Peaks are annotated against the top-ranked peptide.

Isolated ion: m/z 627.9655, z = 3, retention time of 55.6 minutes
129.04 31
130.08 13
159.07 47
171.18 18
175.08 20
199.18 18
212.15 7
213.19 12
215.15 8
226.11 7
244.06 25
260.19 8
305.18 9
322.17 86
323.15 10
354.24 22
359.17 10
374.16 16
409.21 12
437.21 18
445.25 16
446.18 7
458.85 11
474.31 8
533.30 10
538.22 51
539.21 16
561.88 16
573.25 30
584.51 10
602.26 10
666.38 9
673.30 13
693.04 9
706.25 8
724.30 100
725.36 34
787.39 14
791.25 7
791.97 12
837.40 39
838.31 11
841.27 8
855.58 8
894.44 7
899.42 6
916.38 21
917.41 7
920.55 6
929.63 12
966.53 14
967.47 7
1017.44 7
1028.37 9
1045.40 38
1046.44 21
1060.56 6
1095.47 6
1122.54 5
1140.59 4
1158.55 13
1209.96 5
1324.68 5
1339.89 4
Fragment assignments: 159.07 is immonium W | 175.08 is y1 | 305.18 is y2-NH3 | 322.17 is y2 | 359.17 is b3 | 437.21 is y3 | 458.85 is b8++ | 474.31 is b4 | 538.22 is y4 | 539.21 is y4 iso1 | 602.26 is b5 | 673.30 is b6 | 706.25 is y5-H2O | 724.30 is y5 | 725.36 is y5 iso1 | 787.39 is b7 | 837.40 is y6 | 838.31 is y6 iso1 | 899.42 is b8-NH3 | 916.38 is b8 | 917.41 is b8 iso1 | 966.53 is y7 | 967.47 is y7 iso1 | 1028.37 is b9-NH3 | 1045.40 is b9 | 1046.44 is b9 iso1 | 1095.47 is y8 | 1140.59 is b10-H2O | 1158.55 is b10
Possible identities:
#1 KVMDQANEEIWTDFR	almost certain, 99%
PTMs: none; Formula: C82H124N22O27S; Calculated monoisotopic mass: 1880.8727 Da; Precursor mass error: +1.0 ppm; Explained intensity: 62%; Cleavages seen: 12 of 14; Residues whose order the peaks leave open: K1-M3

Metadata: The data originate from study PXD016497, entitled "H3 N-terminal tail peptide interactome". organism=Xenopus laevis. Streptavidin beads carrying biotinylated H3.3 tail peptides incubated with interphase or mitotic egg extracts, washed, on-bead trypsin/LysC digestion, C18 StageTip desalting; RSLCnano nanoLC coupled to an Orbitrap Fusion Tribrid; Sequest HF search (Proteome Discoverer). The sample: material: egg extract; extract: biotinylated H3.3 N-terminal tail peptide pull-down, streptavidin beads. The protein sample was treated with trypsin for digestion. The data were collected using HCD fragmentation. The fragment scans are low resolution (about ±0.5 m/z).